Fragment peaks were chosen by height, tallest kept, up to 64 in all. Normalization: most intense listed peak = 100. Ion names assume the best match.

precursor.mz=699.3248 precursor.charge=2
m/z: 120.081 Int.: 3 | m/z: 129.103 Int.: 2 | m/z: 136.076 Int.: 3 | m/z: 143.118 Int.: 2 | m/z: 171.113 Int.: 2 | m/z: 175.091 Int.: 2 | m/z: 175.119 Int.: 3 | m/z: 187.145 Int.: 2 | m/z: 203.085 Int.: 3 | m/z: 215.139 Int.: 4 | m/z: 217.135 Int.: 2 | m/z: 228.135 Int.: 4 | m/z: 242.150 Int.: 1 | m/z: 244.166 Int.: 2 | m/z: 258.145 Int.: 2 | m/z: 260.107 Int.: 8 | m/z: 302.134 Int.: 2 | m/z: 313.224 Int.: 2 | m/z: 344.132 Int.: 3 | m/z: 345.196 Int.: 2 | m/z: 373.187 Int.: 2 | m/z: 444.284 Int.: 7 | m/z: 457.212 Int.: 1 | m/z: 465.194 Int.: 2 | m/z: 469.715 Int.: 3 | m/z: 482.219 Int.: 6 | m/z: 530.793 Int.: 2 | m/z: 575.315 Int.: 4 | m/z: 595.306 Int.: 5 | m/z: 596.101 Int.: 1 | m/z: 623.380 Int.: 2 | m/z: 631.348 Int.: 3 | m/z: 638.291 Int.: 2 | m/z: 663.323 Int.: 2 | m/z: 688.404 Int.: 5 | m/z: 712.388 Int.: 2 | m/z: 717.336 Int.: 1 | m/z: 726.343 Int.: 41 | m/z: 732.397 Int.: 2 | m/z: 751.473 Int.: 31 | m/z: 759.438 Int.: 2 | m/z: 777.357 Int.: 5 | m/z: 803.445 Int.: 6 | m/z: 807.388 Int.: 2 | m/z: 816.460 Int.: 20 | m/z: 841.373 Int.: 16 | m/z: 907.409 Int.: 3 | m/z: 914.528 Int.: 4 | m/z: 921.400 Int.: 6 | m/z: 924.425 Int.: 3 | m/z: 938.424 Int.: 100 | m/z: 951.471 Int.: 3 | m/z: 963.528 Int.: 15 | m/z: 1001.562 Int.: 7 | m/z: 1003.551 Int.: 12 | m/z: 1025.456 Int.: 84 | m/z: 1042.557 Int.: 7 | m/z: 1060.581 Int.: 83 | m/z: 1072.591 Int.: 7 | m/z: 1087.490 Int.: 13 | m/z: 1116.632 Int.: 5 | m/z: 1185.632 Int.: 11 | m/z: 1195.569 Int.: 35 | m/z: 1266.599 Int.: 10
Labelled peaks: 938.424 y(7), 1025.456 y(8), 726.343 y(5), 1195.569 y(10), 841.373 y(6), 1266.599 y(11), 260.107 b(3), 482.219 y(3), 921.400 y(7)-NH3, 595.306 y(4), 175.119 y(1), 203.085 b(2), 469.715 y(7)^2+, 120.081 imm F, 373.187 b(4), 345.196 a(4), 258.145 int GLS, 465.194 y(3)-NH3, 143.118 int GL-CO, 175.091 a(2), 171.113 int GL, 457.212 int PDMI, 242.150 int AGL
Putative peptide: MAGLSPDMIFC(cam)R (near certain, 99%)
Mods: carbamidomethylation on C11
Monoisotopic mass: 1396.6301 Da
Explained intensity: 53%
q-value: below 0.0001
Order taken from the database: F10-C11

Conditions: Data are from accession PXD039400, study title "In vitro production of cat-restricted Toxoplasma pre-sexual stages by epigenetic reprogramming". Species in the dataset: Homo sapiens and Toxoplasma gondii RH. The sample: strain: RH AP2XII-1 mAID / AP2XI-2 mAID; material: infected human foreskin fibroblast cells; genotype: AP2XII-1 and AP2XI-2 conditional double knockdown (auxin-inducible degron); treatment: indole-3-acetic acid (AP2 depletion); time: 48 h; medium: DMEM with 10% fetal bovine serum. The proteins had been digested by trypsin. Spectra were acquired on Q Exactive HF.